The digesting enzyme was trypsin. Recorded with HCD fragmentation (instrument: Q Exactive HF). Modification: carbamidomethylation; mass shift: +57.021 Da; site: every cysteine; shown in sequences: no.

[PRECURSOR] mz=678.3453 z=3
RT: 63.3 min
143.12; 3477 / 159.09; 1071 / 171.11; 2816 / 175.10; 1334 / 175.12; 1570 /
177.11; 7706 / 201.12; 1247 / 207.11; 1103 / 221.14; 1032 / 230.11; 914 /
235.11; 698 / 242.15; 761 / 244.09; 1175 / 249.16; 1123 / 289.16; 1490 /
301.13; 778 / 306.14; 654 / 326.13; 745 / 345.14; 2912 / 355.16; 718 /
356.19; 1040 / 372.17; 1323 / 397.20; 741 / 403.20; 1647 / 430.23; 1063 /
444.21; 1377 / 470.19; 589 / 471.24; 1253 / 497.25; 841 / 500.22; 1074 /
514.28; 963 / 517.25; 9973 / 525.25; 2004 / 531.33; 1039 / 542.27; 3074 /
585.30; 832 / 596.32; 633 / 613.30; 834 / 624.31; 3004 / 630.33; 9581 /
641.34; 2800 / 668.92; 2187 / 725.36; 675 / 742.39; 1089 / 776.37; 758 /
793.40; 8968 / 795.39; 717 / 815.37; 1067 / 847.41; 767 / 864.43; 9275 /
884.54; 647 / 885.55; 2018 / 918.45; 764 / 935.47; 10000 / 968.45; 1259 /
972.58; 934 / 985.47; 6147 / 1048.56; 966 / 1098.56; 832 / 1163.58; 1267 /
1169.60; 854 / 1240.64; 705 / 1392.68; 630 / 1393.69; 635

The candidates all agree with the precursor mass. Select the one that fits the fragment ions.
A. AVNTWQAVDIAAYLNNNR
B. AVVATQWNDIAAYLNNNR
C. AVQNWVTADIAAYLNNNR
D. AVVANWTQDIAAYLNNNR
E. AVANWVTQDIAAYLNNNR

Selected: E, AVANWVTQDIAAYLNNNR. Totals of matched b and y ions: 16 for A, 16 for B, 16 for C, 19 for D and 22 for E.

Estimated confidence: almost certain, 99%
Peak identities: a2 (143.12) | immonium W (159.09) | b2 (171.11) | y1 (175.12) | int VT (201.12) | int AY-28 (207.11) | int TQ (230.11) | int AY (235.11) | b3 (242.15) | int QD (244.09) | y2 (289.16) | int NW (301.13) | int AAY (306.14) | int TQD (345.14) | b4 (356.19) | int ANW (372.17) | y6^2 (397.20) | y3 (403.20) | int VTQD (444.21) | int VANW (471.24) | y4-17 (500.22) | a5 (514.28) | y4 (517.25) | b5-17 (525.25) | b5 (542.27) | y5-17 (613.30) | b6-17 (624.31) | y5 (630.33) | b6 (641.34) | b7-17 (725.36) | b7 (742.39) | y6-17 (776.37) | y6 (793.40) | y7-17 (847.41) | y7 (864.43) | y8-17 (918.45) | y8 (935.47) | b9-17 (968.45) | b9 (985.47) | y9 (1048.56) | b10 (1098.56) | y10 (1163.58) | b11 (1169.60) | b12 (1240.64) | y12 (1392.68) | y12 13C (1393.69)